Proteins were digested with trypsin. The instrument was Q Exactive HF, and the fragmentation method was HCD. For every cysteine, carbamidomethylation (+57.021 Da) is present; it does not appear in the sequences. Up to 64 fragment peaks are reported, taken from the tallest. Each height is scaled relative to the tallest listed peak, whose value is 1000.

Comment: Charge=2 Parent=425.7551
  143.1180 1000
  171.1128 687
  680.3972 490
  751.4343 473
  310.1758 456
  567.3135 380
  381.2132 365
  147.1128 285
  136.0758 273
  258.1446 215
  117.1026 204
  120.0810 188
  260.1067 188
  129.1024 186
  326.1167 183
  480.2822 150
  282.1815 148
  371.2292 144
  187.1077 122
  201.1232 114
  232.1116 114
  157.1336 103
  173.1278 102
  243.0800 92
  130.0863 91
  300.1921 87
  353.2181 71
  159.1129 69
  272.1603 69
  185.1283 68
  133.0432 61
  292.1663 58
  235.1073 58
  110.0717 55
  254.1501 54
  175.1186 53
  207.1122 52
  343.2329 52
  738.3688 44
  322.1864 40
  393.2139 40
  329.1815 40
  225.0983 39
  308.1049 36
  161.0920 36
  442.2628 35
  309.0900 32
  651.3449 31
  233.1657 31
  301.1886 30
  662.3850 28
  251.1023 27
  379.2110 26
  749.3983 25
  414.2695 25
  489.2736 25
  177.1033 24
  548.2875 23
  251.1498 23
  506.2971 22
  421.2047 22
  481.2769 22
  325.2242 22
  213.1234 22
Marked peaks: y1 +K = 147.1128, y2 +Y = 310.1758, y3 +A = 381.2132, y4 +V = 480.2822, y5 +S = 567.3135, y6 +L = 680.3972, y7 +A = 751.4343, b2 +VA = 171.1128, b4 +LS = 371.2292, y1-H2O = 129.1024, y1-NH3 = 130.0863, y2-H2O = 292.1663, y6-H2O = 662.3850, b4-H2O = 353.2181, a2 = 143.1180, a4 = 343.2329, internal AL-CO = 157.1336, internal SV-CO = 159.1129, internal LS-CO = 173.1278, internal AL = 185.1283, internal SV = 187.1077, internal LS = 201.1232, internal AY-CO = 207.1122, internal AY = 235.1073, internal ALS-H2O = 254.1501, internal SVA = 258.1446, internal ALS = 272.1603, internal LSV-H2O = 282.1815, internal LSV = 300.1921, internal SVAY = 421.2047, imm Y = 136.0758
Possible peptides:
* VALSVAYK - 0.99
Precursor mass error: -0.4 ppm
Cleavages seen: 7 of 7
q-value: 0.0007
Observed mass: 849.496 Da
Stretches of unproven order: none